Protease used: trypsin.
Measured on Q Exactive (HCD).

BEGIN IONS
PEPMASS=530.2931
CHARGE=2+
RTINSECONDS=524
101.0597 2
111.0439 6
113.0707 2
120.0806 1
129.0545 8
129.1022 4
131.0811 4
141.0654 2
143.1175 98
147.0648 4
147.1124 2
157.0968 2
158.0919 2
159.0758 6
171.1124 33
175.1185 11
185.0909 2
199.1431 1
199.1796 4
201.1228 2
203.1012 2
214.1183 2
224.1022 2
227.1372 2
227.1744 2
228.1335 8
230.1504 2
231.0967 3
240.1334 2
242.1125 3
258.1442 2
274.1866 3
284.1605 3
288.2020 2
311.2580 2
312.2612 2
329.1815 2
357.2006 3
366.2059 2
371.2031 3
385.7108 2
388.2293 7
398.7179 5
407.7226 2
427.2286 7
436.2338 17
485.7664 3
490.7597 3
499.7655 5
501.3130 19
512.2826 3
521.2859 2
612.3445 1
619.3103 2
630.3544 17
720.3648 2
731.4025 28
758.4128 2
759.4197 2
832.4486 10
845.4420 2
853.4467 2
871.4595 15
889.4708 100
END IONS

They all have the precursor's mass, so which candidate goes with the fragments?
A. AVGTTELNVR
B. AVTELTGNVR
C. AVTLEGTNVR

Answer: A
Matching b and y ions: 12 for A, 5 for B and 5 for C.

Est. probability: 99%
Peak labels:
internal VG-CO 129.10
internal GT-CO 131.08
internal GT-H2O 141.07
a2+ 143.12
internal VG 157.10
y1-NH3+ 158.09
internal GT 159.08
b2+ 171.11
y1+ 175.12
internal TT-H2O 185.09
internal TT 203.10
internal NV 214.12
b3+ 228.13
internal TE 231.10
internal VGT-H2O 240.13
internal VGT 258.14
y2+ 274.19
b4+ 329.18
y6-H2O++ 357.20
y6++ 366.21
y3-NH3+ 371.20
y3+ 388.23
y7-H2O++ 407.72
y8-H2O++ 436.23
y9-H2O++ 485.77
y4+ 501.31
precursor-H2O++ 521.29
y5-H2O+ 612.34
y5+ 630.35
y6+ 731.40
y7+ 832.45
y8-H2O+ 871.46
y8+ 889.47